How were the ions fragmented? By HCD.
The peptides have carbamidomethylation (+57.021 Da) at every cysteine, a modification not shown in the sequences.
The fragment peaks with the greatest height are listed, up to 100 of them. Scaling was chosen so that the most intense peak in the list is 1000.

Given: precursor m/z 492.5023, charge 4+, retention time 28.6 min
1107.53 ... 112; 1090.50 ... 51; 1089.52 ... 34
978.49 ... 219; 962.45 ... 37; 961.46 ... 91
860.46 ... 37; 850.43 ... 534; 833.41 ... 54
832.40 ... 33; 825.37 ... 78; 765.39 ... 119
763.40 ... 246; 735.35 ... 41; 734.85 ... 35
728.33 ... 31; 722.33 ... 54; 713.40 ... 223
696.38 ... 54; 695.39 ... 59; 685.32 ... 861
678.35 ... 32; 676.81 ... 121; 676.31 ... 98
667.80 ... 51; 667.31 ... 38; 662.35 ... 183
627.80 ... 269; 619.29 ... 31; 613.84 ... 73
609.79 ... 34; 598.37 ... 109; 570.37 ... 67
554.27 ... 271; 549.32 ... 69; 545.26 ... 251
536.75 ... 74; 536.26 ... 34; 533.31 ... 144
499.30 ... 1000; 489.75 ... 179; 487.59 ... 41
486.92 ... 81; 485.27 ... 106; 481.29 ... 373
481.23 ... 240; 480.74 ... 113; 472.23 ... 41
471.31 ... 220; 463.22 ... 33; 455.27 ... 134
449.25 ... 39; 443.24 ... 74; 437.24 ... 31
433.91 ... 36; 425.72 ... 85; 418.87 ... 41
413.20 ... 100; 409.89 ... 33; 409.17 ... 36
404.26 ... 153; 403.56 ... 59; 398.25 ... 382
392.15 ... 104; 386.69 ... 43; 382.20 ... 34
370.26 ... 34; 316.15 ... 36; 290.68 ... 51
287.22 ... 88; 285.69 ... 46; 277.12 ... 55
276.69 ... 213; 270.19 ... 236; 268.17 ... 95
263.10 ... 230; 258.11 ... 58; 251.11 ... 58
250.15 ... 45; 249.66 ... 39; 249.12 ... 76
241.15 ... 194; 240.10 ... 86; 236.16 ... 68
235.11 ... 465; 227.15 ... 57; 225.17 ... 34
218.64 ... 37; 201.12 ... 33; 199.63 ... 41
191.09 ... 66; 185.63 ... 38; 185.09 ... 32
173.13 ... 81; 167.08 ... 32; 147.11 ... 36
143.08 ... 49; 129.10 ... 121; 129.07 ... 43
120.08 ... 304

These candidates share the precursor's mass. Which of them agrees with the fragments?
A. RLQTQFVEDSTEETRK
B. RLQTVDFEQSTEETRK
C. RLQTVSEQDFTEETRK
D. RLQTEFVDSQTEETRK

B.

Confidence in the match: confident, 99%
Ions assigned: 147.11 -> y1, 404.26 -> y3, 533.31 -> y4, 662.35 -> y5, 763.40 -> y6, 382.20 -> y6^2+, 850.43 -> y7, 425.72 -> y7^2+, 978.49 -> y8, 489.75 -> y8^2+, 1107.53 -> y9, 554.27 -> y9^2+, 627.80 -> y10^2+, 418.87 -> y10^3+, 685.32 -> y11^2+, 734.85 -> y12^2+, 270.19 -> b2, 398.25 -> b3, 199.63 -> b3^2+, 499.30 -> b4, 250.15 -> b4^2+, 598.37 -> b5, 713.40 -> b6, 860.46 -> b7, 129.10 -> y1-H2O, 833.41 -> y7-NH3, 961.46 -> y8-NH3, 480.74 -> y8-H2O^2+, 481.23 -> y8-NH3^2+, 1089.52 -> y9-H2O, 1090.50 -> y9-NH3, 545.26 -> y9-H2O^2+, 619.29 -> y10-NH3^2+, 676.31 -> y11-H2O^2+, 676.81 -> y11-NH3^2+, 481.29 -> b4-H2O, 241.15 -> b4-H2O^2+, 290.68 -> b5-H2O^2+, 695.39 -> b6-H2O, 370.26 -> a3, 471.31 -> a4, 570.37 -> a5, 173.13 -> int(TV-CO), 201.12 -> int(TV), 235.11 -> int(DF-CO), 240.10 -> int(EQ-H2O), 249.12 -> int(FE-CO), 258.11 -> int(EQ), 263.10 -> int(DF), 277.12 -> int(FE), 316.15 -> int(TVD), 392.15 -> int(DFE), 463.22 -> int(TVDF), 120.08 -> immonium F, 735.35 -> y12^2+ 13C